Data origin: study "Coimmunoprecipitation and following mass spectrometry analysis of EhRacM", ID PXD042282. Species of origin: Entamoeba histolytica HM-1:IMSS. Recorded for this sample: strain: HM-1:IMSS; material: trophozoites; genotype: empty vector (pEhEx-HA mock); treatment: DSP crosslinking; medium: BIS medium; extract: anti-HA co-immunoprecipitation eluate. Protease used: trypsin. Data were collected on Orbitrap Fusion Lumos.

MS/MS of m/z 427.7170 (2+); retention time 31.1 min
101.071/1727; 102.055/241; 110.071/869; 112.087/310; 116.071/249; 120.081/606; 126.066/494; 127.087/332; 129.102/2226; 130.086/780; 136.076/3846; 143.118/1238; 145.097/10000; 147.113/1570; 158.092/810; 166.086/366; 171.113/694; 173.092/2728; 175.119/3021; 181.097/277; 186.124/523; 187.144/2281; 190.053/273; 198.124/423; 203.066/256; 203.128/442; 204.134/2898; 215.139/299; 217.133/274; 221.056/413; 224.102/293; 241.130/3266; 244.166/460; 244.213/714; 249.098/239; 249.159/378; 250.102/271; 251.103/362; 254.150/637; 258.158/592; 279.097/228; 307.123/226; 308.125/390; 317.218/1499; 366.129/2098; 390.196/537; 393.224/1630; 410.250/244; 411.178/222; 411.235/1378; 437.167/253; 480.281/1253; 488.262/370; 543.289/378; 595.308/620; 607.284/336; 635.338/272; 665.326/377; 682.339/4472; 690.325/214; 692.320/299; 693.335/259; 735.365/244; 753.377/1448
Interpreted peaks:
  147.113 y1 +K
  204.134 y2 +G
  317.218 y3 +L
  480.281 y4 +Y
  595.308 y5 +D
  682.339 y6 +S
  753.377 y7 +A
  173.092 b2 +TA
  129.102 y1-H2O
  130.086 y1-NH3
  186.124 y2-H2O
  735.365 y7-H2O
  145.097 a2
  143.118 internal-LG-CO
  171.113 internal-LG
  203.066 internal-SD
  251.103 internal-DY-CO
  279.097 internal-DY
  366.129 internal-SDY
  437.167 internal-ASDY
  136.076 imm. Y
Proposed peptide: TASDYLGK
How sure: 0.99
Error: +1.5 ppm; Cleavages seen: 7 of 7; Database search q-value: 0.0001; Residues whose order the peaks leave open: none